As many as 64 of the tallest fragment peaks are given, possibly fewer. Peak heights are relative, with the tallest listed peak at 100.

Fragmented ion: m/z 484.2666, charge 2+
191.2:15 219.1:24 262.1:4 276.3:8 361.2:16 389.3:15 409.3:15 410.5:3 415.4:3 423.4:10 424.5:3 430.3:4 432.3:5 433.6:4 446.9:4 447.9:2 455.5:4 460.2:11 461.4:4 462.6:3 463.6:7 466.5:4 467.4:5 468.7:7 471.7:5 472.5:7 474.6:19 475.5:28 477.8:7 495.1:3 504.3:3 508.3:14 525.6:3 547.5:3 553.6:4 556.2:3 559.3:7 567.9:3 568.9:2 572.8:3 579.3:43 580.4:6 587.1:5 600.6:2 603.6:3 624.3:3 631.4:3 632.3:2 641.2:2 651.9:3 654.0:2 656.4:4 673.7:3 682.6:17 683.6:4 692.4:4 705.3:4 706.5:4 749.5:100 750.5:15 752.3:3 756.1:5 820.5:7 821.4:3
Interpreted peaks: 262.1 (y2+), 409.3 (y3+), 508.3 (y4+), 579.3 (y5+), 692.4 (y6+), 749.5 (y7+), 820.5 (y8+), 219.1 (b2+), 276.3 (b3+), 389.3 (b4+), 460.2 (b5+), 559.3 (b6+), 191.2 (a2+), 361.2 (a4+), 475.5 (precursor-H2O++), 410.5 (y3+ isotope), 461.4 (b5+ isotope), 580.4 (y5+ isotope), 750.5 (y7+ isotope)
Peptide: FAGLAVFDK - 0.99
Modified residues: none | Theoretical neutral mass: 966.5175 Da | Mass error: +1.2 ppm | Measured neutral mass: 966.519 Da | Residues the ladder does not order: D8-K9

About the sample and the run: Species listed for the study: Bathymodiolus thermophilus and Bathymodiolus azoricus. Sample conditions: material: gill tissue. Protein cleavage by trypsin. Fragments were measured at unit resolution, so match them within 0.5 m/z.